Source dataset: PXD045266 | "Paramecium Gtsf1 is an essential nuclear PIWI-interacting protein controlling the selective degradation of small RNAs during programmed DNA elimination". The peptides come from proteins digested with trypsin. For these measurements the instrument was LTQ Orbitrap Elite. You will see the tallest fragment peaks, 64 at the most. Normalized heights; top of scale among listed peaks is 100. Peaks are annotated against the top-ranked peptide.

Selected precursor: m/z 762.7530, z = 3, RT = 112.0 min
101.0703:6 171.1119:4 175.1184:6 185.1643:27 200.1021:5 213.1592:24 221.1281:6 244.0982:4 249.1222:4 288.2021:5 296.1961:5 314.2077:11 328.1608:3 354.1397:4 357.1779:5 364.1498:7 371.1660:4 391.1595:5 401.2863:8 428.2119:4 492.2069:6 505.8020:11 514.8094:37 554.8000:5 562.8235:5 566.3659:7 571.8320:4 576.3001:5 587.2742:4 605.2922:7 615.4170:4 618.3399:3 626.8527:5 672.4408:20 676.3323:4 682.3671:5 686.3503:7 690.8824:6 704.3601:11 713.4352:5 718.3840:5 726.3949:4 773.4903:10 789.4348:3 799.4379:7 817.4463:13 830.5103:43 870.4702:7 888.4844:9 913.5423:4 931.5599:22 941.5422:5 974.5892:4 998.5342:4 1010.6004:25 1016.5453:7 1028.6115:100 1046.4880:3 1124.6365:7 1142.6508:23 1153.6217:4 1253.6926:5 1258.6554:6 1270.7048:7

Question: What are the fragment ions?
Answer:
y(1)+: 175.1184
y(2)+: 288.2021
y(3)+: 401.2863
y(5)+: 615.4170
y(6)+: 672.4408
y(7)+: 773.4903
y(8)+: 830.5103
y(9)+: 931.5599
y(10)+: 1028.6115
y(10)++: 514.8094
y(11)+: 1142.6508
y(11)++: 571.8320
y(12)+: 1270.7048
b(2)+: 213.1592
b(3)+: 314.2077
b(5)+: 576.3001
b(6)+: 704.3601
b(7)+: 817.4463
b(8)+: 888.4844
b(9)+: 1016.5453
b(11)+: 1258.6554
y(9)-H2O+: 913.5423
y(10)-H2O+: 1010.6004
y(10)-H2O++: 505.8020
y(11)-H2O+: 1124.6365
y(11)-H2O++: 562.8235
y(12)-NH3+: 1253.6926
y(12)-H2O++: 626.8527
y(13)-H2O++: 690.8824
y(14)-H2O++: 726.3949
b(3)-H2O+: 296.1961
b(6)-H2O+: 686.3503
b(7)-H2O+: 799.4379
b(8)-H2O+: 870.4702
b(9)-H2O+: 998.5342
a(2)+: 185.1643
internal AQ: 200.1021
internal TF-CO: 221.1281
internal TF: 249.1222
internal AQQ: 328.1608
internal DQL: 357.1779
internal TFD: 364.1498
internal QQN: 371.1660
internal FDQ: 391.1595
internal DQLA: 428.2119
internal TFDQ: 492.2069
Q immonium: 101.0703

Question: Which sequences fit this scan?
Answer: VLTFDQLAQQNPTGTGTILLR [0.99]

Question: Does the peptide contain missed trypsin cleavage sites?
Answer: There are none.

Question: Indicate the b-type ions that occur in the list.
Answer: b2, b3, b5, b6, b7, b8, b9 and b11.

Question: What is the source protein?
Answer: Large ribosomal subunit protein uL15/eL18 domain-containing protein (POCTA_138.1.T1360193, A0A8S1XY69, Paramecium octaurelia), residues 121 to 141 (other genes whose proteins hold it: 1).

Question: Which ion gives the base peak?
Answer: The annotation at m/z 1028.6115 is y(10)+, which stands for the last 10 residues (PTGTGTILLR), charge 1+.